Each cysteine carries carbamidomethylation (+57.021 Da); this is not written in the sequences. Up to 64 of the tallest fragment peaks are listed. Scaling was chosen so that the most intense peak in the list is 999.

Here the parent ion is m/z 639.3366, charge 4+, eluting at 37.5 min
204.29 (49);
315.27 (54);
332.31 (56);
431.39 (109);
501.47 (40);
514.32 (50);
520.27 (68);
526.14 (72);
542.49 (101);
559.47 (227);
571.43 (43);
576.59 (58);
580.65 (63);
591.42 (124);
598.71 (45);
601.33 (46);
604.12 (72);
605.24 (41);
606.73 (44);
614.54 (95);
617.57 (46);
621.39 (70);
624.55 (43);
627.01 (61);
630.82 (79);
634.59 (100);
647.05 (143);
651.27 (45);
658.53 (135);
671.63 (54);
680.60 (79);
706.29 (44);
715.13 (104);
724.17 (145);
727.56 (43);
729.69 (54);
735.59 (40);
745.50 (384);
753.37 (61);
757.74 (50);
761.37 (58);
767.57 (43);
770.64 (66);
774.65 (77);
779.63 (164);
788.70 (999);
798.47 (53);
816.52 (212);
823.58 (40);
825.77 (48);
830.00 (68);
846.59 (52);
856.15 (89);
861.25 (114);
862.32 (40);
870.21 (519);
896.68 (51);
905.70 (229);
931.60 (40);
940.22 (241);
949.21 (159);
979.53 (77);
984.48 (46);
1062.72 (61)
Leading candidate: APKRPAPKPEEASSEYASVQVQGK
Confidence: 99%
Competing matches: n/a
Mods: none
Formula: C111H180N32O37
Precursor mass error: -0.6 ppm
Intensity explained: 63%
Bonds covered: 12 of 23
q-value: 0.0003
Source protein: Tyrosine-protein phosphatase non-receptor type substrate 1-like (LOC110086039, A0ABM5G532)
Precursor neutral mass: 2553.317 Da
Order not shown by the fragments: A1-A6, P7-K8, P9-S13, G23-K24
Assigned peaks:
m/z 204.29: y2
m/z 315.27: y3-NH3
m/z 332.31: y3
m/z 431.39: y4
m/z 559.47: y5
m/z 621.39: b6
m/z 658.53: y6
m/z 680.60: b13++
m/z 715.13: b14-H2O++
m/z 724.17: b14++
m/z 727.56: y7-H2O
m/z 745.50: y7
m/z 779.63: b15-H2O++
m/z 788.70: b15++
m/z 816.52: y8
m/z 846.59: b8
m/z 861.25: b16-H2O++
m/z 870.21: b16++
m/z 905.70: b17++
m/z 940.22: b18-H2O++
m/z 949.21: b18++
m/z 979.53: y9
m/z 1062.72: b20++

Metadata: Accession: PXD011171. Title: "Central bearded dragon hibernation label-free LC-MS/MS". The specimen is from Pogona vitticeps. Digest: trypsin. MS/MS acquired on Orbitrap Fusion Lumos. Fragments were measured at unit resolution, so match them within 0.5 m/z.